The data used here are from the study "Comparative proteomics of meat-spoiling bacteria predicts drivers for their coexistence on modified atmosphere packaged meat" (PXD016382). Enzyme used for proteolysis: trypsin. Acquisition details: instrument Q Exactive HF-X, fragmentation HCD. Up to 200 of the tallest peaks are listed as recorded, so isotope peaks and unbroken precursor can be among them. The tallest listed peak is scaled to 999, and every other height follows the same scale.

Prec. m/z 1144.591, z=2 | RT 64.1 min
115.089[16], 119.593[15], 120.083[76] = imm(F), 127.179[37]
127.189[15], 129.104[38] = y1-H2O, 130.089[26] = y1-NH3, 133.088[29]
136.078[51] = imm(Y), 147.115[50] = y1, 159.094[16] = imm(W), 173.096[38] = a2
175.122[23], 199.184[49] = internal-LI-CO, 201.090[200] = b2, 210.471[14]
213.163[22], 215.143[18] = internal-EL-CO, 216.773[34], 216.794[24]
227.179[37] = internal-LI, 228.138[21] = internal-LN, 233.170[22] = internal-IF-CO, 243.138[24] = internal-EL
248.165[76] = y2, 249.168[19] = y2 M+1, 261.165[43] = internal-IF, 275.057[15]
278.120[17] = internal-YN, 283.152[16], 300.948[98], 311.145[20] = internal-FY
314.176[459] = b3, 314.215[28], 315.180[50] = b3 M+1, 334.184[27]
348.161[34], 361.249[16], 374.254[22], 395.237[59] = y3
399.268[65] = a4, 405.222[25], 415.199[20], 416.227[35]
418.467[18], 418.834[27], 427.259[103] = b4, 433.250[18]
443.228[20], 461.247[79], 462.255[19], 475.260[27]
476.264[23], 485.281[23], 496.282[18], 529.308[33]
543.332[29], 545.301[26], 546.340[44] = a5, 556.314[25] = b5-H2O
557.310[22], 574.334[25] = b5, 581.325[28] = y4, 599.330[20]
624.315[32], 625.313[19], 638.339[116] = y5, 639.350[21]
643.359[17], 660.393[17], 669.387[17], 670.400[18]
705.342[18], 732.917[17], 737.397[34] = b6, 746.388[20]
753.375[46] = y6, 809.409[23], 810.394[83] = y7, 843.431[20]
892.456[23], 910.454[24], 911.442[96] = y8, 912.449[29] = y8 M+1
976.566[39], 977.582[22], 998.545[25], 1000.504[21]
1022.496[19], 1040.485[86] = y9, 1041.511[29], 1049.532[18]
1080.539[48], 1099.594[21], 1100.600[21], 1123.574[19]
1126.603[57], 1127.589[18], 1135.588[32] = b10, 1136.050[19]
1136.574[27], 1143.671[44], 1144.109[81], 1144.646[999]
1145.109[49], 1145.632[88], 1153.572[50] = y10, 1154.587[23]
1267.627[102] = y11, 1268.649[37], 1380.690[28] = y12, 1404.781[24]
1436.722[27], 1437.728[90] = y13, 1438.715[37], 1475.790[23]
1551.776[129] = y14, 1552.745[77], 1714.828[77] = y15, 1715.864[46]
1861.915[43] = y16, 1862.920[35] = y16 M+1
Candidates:
* AELIFYNGLNLETGN[Deamidated]GWFTK (90%)
PTMs: deamidation on N15 | Share of listed intensity explained: 46% | Bond coverage: 18 of 19 | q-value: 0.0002 | Protein match: Metal ABC transporter substrate-binding protein (BTBSAS_40079, A0A1D2LM45) | Location: 89-108 | Neutral mass: 2287.167 Da | Order taken from the database: A1-E2